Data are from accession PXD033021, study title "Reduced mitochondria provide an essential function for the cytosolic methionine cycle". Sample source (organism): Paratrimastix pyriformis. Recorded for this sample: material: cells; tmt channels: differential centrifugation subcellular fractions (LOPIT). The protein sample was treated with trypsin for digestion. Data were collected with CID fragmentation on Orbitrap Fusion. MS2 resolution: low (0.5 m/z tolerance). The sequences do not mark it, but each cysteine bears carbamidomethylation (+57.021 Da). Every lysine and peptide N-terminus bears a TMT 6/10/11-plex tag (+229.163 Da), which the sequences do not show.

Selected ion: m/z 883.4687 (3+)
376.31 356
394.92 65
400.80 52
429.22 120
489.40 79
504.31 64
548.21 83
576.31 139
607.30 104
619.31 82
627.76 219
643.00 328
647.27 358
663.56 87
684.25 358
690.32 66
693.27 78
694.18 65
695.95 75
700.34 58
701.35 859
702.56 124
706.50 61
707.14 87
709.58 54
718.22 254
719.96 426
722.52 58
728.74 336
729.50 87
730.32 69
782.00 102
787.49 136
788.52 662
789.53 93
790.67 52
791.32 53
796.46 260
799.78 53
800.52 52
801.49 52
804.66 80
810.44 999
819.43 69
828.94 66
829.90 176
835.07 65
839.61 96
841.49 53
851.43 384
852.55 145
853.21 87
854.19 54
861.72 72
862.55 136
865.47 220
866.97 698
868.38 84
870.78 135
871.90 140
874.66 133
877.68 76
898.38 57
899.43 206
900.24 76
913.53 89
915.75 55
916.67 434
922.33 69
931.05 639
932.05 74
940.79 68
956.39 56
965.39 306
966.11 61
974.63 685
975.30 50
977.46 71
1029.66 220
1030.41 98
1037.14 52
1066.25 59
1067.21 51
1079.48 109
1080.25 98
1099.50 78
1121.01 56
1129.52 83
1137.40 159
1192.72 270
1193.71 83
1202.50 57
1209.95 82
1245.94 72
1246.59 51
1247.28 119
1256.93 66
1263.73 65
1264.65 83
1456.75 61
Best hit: TATHCIWNATAYIQSPIDK
Probability correct: 0.99
Modified residues: only the fixed ones
Theoretical neutral mass: 2647.3834 Da
Intensity explained: 51%
Backbone bonds with an ion: 13 of 18
Protein: protein-tyrosine-phosphatase (PAPYR_8342, A0ABQ8UDJ4)
Position in protein: 980-998
Order not fixed by the main ion series: T1-C5, P16-I17
Annotated peaks: b12++ (810.44), y4 (701.35), b13++ (866.97), b15++ (974.63), y5 (788.52), b14++ (931.05), y6 (916.67), b11-H2O++ (719.96), y1 (376.31), b11++ (728.74), b9++ (643.00), y8 (1192.72), y7 (1029.66), b18++ (1137.40), b17++ (1079.48), b8++ (607.30), y5 iso1 (789.53), b6 (913.53), y13++ (868.38), y8 iso1 (1193.71), b7 (1099.50), y9 (1263.73), y5++ (394.92), b11 (1456.75), b5++ (400.80), b5 (800.52)